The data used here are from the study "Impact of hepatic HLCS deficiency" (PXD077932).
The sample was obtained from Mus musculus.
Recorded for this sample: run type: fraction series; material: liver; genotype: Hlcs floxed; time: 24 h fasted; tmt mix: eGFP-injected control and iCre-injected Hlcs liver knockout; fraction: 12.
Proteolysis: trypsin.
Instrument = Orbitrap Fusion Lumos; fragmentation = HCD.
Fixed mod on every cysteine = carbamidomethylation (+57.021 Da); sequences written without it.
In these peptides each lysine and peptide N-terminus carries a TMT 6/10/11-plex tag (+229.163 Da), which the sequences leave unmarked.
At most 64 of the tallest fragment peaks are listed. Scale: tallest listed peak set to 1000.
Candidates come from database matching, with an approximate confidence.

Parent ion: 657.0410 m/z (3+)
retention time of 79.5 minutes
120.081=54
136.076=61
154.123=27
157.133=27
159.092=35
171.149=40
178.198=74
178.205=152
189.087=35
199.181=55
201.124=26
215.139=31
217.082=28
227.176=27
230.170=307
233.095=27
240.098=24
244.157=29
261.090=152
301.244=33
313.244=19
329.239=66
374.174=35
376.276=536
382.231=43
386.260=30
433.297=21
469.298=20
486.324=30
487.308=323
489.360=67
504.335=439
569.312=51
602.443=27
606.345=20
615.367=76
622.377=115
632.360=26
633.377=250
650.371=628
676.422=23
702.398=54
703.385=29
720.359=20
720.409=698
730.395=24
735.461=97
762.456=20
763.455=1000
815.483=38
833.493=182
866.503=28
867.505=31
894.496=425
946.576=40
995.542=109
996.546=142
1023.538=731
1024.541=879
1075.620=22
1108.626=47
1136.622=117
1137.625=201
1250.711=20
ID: VGTYLMELLSEQK
Match probability: 0.99
Not ruled out: none found
Formula: C83[13C]8H151N17[15N]2O26S
Monoisotopic mass: 1968.1007 Da
Error: +0.2 ppm
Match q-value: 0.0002
From protein: Ethanolamine-phosphate phospho-lyase (Etnppl, Q8BWU8)
Observed mass: 1968.101 Da
Labelled peaks: 136.076 immonium Y, 189.087 int SE-CO, 199.181 int LL-CO, 201.124 int LS, 217.082 int SE, 227.176 int LL, 230.170 tag ion, 233.095 int ME-CO, 244.157 y2-NH3++, 261.090 int ME, 301.244 a1+, 329.239 b1+, 374.174 int LME, 376.276 y1+, 386.260 b2+, 469.298 b3-H2O+, 486.324 y2-H2O+, 487.308 b3+, 504.335 y2+, 615.367 y3-H2O+, 622.377 a4+, 632.360 b4-H2O+, 633.377 y3+, 650.371 b4+, 702.398 y4-H2O+, 703.385 y4-NH3+, 720.409 y4+, 735.461 a5+, 763.455 b5+, 815.483 y5-H2O+, 833.493 y5+, 866.503 a6+, 894.496 b6+, 946.576 y6+, 995.542 a7+, 1023.538 b7+, 1024.541 b7+ iso1, 1075.620 y7+, 1108.626 a8+, 1136.622 b8+